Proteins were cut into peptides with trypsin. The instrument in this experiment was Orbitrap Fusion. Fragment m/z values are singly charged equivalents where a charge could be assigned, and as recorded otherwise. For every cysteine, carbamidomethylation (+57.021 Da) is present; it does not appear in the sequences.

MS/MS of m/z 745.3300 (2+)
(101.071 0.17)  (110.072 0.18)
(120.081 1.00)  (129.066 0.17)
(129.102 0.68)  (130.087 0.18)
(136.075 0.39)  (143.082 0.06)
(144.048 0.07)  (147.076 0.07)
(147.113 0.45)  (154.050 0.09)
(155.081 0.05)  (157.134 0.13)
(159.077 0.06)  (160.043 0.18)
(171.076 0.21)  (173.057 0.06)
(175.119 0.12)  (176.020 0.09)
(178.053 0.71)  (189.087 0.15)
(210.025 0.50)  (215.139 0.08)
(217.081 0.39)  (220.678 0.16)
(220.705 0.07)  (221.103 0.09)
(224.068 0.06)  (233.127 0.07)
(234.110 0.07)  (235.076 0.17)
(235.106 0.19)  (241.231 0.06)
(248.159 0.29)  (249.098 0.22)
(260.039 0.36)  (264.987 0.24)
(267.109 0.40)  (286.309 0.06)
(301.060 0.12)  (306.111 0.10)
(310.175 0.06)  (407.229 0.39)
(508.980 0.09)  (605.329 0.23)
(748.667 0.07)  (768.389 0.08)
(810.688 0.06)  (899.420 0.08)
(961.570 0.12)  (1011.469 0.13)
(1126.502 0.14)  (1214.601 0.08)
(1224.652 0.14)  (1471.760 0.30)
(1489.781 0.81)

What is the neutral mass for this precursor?
Taking the proton mass 1.00728 off the m/z and then multiplying by 2 gives 1488.645 Da.

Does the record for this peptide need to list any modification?
None.

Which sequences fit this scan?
{"TDFDGADYPTPYK": "99%"}

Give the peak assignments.
120.081 imm F
129.102 y1-H2O
130.087 y1-NH3
136.075 imm Y
147.113 y1
189.087 a2
217.081 b2
310.175 y2
407.229 y3
605.329 y5
768.389 y6
1011.469 y9
1126.502 y10

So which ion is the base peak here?
The peak at m/z 120.081 belongs to imm F, i.e. the immonium ion of phenylalanine.